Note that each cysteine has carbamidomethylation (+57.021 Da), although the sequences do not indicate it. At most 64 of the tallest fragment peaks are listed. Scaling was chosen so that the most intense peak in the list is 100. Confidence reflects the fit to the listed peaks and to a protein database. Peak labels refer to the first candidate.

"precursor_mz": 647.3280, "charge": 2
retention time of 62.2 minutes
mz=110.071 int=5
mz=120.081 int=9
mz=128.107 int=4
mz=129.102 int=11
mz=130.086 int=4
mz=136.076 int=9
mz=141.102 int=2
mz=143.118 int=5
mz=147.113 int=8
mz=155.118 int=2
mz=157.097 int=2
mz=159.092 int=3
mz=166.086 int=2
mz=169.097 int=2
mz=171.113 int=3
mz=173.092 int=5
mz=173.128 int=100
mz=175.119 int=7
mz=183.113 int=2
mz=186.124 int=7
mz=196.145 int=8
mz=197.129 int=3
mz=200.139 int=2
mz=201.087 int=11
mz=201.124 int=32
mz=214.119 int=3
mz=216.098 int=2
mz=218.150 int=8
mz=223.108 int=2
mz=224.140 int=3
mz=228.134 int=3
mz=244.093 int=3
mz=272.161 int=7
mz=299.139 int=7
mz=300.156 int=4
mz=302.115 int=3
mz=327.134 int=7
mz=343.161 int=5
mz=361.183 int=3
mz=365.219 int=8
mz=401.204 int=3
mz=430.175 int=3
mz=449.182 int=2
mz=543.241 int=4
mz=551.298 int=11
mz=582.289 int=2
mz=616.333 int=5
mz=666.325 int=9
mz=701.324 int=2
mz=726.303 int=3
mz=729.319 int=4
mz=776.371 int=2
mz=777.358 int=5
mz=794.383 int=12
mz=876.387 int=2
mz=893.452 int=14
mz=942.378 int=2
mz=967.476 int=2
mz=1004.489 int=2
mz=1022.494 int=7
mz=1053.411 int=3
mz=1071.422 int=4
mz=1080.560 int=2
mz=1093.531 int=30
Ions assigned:
147.11  y1
218.15  y2
365.22  y3
551.30  y4
666.33  y5
794.38  y6
893.45  y7
1022.49  y8
1093.53  y9
201.12  b2
272.16  b3
401.20  b4
129.10  y1-H2O
130.09  y1-NH3
200.14  y2-H2O
776.37  y6-H2O
777.36  y6-NH3
1004.49  y8-H2O
183.11  b2-H2O
173.13  a2
143.12  int. VA-CO
171.11  int. VA
173.09  int. AE-CO
201.09  int. AE
216.10  int. QD-CO
228.13  int. VQ
244.09  int. QD
300.16  int. VAE
302.12  int. DW
343.16  int. VQD
430.18  int. QDW
449.18  int. DWF
120.08  F immonium
159.09  W immonium
Top hit: TVAEVQDWFAK (0.99)
Intensity explained: 75% | Cleavages seen: 9 of 10 | Precursor neutral mass: 1292.641 Da | Residues whose order the peaks leave open: T1-V2

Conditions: The proteins had been digested by trypsin. Spectra were recorded on Orbitrap Exploris 480 using HCD fragmentation.